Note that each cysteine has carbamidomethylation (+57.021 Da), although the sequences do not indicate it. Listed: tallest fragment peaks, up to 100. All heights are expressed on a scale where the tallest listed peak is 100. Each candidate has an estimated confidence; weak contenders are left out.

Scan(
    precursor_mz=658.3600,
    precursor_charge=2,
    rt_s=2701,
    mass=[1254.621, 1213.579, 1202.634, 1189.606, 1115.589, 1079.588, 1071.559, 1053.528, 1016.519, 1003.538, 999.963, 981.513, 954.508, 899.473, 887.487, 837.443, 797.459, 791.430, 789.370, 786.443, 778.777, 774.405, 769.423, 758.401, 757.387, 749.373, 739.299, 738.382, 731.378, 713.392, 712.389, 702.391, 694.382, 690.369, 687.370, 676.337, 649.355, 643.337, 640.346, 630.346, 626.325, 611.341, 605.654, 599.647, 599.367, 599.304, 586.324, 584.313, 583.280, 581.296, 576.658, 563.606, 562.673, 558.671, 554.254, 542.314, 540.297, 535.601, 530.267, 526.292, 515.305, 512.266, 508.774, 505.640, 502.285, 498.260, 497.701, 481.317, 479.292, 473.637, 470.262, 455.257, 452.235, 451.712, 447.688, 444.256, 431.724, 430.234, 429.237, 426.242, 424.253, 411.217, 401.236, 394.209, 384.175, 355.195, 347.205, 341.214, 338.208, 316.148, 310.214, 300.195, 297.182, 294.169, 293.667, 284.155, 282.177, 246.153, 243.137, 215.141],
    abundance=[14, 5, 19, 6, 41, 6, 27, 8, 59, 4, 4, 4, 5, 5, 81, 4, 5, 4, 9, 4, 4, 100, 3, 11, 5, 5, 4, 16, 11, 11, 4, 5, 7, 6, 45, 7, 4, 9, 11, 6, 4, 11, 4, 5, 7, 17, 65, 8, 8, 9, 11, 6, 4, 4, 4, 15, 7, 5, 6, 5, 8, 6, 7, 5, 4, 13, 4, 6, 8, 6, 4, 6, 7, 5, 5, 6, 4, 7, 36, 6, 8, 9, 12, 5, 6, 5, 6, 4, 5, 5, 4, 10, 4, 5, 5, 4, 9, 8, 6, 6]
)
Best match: ISVELSTPAATAR
Est. probability: 0.99
PTMs: none; Precursor mass error: -6.7 ppm; Share of listed intensity explained: 52%; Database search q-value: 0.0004; Precursor neutral mass: 1314.705 Da; Residues whose order the peaks leave open: P8-A10, A12-R13
Fragment ions:
* 246.153 = y2
* 282.177 = b3-H2O
* 293.667 = y6++
* 300.195 = b3
* 316.148 = internal SVE
* 347.205 = y3
* 401.236 = a4
* 411.217 = b4-H2O
* 429.237 = b4
* 444.256 = y9++
* 508.774 = y10++
* 542.314 = b5
* 586.324 = y6
* 611.341 = b6-H2O
* 649.355 = prec-H2O++
* 687.370 = y7
* 712.389 = b7-H2O
* 757.387 = y8-NH3
* 774.405 = y8
* 887.487 = y9
* 1016.519 = y10
* 1115.589 = y11
* 1202.634 = y12

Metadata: The protease here was trypsin. Acquired on timsTOF Pro.